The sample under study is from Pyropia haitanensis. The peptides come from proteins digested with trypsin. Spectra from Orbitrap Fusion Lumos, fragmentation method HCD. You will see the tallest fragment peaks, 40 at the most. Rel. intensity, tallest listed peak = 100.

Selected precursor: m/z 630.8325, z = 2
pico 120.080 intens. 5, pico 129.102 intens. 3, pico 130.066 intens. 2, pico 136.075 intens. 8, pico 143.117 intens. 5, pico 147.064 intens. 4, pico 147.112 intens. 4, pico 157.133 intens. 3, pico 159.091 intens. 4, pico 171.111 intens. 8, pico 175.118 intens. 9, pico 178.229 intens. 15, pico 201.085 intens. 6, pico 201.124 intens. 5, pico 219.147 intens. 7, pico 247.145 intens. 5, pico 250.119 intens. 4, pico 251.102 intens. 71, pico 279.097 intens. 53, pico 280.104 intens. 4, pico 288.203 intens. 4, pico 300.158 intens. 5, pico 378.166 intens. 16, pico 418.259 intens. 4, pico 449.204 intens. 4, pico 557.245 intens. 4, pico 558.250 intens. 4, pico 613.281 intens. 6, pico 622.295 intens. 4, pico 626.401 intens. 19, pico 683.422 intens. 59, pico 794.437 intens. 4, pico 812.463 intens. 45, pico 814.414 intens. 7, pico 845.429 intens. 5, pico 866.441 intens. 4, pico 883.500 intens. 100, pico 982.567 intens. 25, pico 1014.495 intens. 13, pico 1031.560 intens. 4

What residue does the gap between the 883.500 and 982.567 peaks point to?
For a gap of 99.067, the match is valine (V), with residue mass 99.068.

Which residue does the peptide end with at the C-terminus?
R = arginine.

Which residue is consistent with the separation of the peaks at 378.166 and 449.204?
gap=71.038; residue=alanine (A); residue mass=71.037

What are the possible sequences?
1. N[+0.9840]YVAEGPQILR [98%]

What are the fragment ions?
y1 +R: 175.12
y2 +L: 288.20
y5 +PQI: 626.40
y6 +G: 683.42
y7 +E: 812.46
y8 +A: 883.50
y9 +V: 982.57
b2 +N[+0.9840]Y: 279.10
b3 +V: 378.17
b4 +A: 449.20
a2: 251.10
int VAE: 300.16
immonium Y: 136.08

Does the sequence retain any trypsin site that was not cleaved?
None.

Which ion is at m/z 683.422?
The peak at m/z 683.422 belongs to y6, i.e. the last 6 residues (GPQILR), charge 1+.

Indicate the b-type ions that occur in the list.
b2, b3 and b4.

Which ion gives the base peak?
m/z 883.500 represents y8, namely the last 8 residues (AEGPQILR), charge 1+.